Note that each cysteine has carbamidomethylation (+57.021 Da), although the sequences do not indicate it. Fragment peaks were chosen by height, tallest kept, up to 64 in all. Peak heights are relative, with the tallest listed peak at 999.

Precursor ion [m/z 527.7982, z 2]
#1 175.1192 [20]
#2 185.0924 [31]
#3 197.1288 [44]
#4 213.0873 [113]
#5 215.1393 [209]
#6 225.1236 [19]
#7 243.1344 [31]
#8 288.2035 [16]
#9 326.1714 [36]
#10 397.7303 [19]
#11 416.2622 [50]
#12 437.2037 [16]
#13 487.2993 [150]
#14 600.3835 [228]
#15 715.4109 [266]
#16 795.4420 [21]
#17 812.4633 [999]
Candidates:
#1 ELPDLAQLR | 99%
Formula: C46H79N13O15; Bonds covered: 7 of 8; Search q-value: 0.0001; Organism: Trichoplusia ni
Ions assigned: 175.1192 [y1]; 288.2035 [y2]; 416.2622 [y3]; 487.2993 [y4]; 600.3835 [y5]; 715.4109 [y6]; 812.4633 [y7]; 243.1344 [b2]; 795.4420 [y7-NH3]; 397.7303 [y7-H2O^2+]; 225.1236 [b2-H2O]; 437.2037 [b4-H2O]; 215.1393 [a2]; 185.0924 [PD-CO internal]; 213.0873 [PD internal]; 326.1714 [LPD internal]

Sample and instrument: Organisms in this study: Spodoptera frugiperda and Trichoplusia ni. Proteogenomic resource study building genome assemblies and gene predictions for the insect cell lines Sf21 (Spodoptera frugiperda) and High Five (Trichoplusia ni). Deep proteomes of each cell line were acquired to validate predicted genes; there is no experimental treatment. Conditions of this sample: strain: High Five; material: cells; extract: tryptic peptides, high pH reversed-phase prefractionated; method: MaxQuant Andromeda peak list, HCD FTMS. Cleaved with trypsin. Charge deconvolution was applied to those fragments whose charge was readable.